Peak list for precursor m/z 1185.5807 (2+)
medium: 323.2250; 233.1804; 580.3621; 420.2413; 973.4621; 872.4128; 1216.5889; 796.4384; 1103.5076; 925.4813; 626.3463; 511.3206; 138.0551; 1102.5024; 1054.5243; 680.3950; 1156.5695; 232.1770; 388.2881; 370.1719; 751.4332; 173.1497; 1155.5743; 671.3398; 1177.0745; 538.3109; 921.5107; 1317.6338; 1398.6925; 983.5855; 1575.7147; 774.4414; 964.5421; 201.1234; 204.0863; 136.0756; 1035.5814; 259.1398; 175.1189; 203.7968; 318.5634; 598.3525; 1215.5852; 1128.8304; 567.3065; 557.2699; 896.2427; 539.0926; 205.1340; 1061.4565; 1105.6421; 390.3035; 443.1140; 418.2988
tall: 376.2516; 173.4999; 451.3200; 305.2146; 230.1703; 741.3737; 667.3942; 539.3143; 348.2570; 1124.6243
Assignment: [TMTpro]-AYSDMTELTEEESEK[TMTpro]
Estimated probability: 99%
Monoisotopic mass: 2369.1441 Da
Precursor error: +1.1 ppm
Intensity explained: 53%
Bonds covered: 14 of 14
Organism: Rattus norvegicus
Observed mass: 2369.147 Da
Stretches of unproven order: none
Annotation:
451.3200 y1 +K[TMTpro]
580.3621 y2 +E
667.3942 y3 +S
796.4384 y4 +E
925.4813 y5 +E
1054.5243 y6 +E
1155.5743 y7 +T
376.2516 b1 +[TMTpro]-A
539.3143 b2 +Y
626.3463 b3 +S
741.3737 b4 +D
872.4128 b5 +M
973.4621 b6 +T
1102.5024 b7 +E
1215.5852 b8 +L
348.2570 a1
511.3206 a2
598.3525 a3
1177.0745 precursor-NH3 2+
136.0756 immonium Y
305.2146 cleaved tag
1103.5076 b7 iso1
1156.5695 y7 iso1

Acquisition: The sample comes from Rattus norvegicus. Sample conditions: material: whole brain. For digestion, trypsin was used. Mass spectrometer: Orbitrap Fusion. Fragmentation method: HCD.